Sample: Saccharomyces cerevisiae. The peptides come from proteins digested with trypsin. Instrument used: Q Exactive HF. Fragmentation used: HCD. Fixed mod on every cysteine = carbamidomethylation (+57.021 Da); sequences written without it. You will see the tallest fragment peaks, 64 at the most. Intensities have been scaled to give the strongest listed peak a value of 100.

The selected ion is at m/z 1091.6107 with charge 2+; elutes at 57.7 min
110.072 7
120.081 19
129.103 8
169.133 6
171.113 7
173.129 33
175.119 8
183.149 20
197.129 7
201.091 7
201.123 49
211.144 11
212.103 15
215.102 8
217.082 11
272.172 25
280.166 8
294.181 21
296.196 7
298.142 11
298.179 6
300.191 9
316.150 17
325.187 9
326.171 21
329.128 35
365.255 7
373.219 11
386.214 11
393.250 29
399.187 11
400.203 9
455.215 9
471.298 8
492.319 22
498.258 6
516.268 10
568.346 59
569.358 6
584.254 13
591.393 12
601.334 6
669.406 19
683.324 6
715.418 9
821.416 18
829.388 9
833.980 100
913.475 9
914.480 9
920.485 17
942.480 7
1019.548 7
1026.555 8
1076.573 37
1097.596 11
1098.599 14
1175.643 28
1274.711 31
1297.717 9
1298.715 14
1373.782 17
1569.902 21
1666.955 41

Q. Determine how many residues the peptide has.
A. Length: 21 residues.

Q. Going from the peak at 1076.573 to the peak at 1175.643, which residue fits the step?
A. The peaks are 99.070 apart, matching valine (V) with residue mass 99.068.

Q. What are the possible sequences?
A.
1) TVVDTPPVVVVGVVGYVETPR, almost certain

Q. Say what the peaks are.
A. y16^2+ 833.98, b2 201.12, y16 1666.96, y10 1076.57, a2 173.13, y12 1274.71, PPVV internal 393.25, y11 1175.64, y2 272.17, PPVVV internal 492.32, PPV internal 294.18, y15 1569.90, y7 821.42, y8 920.49, y13 1373.78, VDT internal 316.15, VDT-18 internal 298.14, y3 373.22, DT internal 217.08, b5 516.27, b3 300.19, VD internal 215.10, y1 175.12, PV internal 197.13, y9 1019.55, PVV internal 296.20, y5 601.33, b5-18 498.26, PV-28 internal 169.13

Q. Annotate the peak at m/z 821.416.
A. The peak at m/z 821.416 is y7: the last 7 residues (GYVETPR), charge 1+.

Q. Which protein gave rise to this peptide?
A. Large ribosomal subunit protein uL3 (RPL3, P14126), residues 77 to 97.

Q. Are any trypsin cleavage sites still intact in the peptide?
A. There are none.